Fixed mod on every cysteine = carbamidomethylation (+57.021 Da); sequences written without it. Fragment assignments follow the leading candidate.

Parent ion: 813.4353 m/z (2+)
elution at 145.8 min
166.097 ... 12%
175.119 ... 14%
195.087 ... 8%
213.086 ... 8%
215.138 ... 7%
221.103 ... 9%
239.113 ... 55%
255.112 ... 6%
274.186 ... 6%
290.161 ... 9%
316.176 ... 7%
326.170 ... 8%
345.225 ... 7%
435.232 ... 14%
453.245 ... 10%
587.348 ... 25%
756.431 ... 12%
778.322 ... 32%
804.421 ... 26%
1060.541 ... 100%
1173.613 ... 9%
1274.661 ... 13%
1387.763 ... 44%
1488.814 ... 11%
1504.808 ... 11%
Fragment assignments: 175.12 -> y1 | 215.14 -> internal-TL | 221.10 -> b2-18 | 239.11 -> b2 | 274.19 -> y2 | 345.23 -> y3 | 435.23 -> b4-18 | 453.25 -> b4 | 587.35 -> y5 | 804.42 -> parent-18^2 | 1060.54 -> y9 | 1173.61 -> y10 | 1274.66 -> y11 | 1387.76 -> y12 | 1488.81 -> y13
Best candidate: HTLTLPFNDIEAVR [99%]
PTMs: none
Precursor error: -0.8 ppm
Cleavages seen: 9 of 13
Source protein: Glutamate-1-semialdehyde 2,1-aminomutase (hemL, P48247)
Position in protein: 175-188
Taxon: Pseudomonas aeruginosa
Precursor neutral mass: 1624.856 Da
Order taken from the database: P6-D9, I10-E11

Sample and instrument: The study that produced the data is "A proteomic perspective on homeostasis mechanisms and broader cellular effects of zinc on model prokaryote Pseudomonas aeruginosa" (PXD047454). The biological source of the sample is Pseudomonas aeruginosa PAO1. Experimental condition: material: cells; medium: M9 minimal medium; time: 16 h (mid-log phase). Digestion enzyme: trypsin. Data acquired on Q Exactive.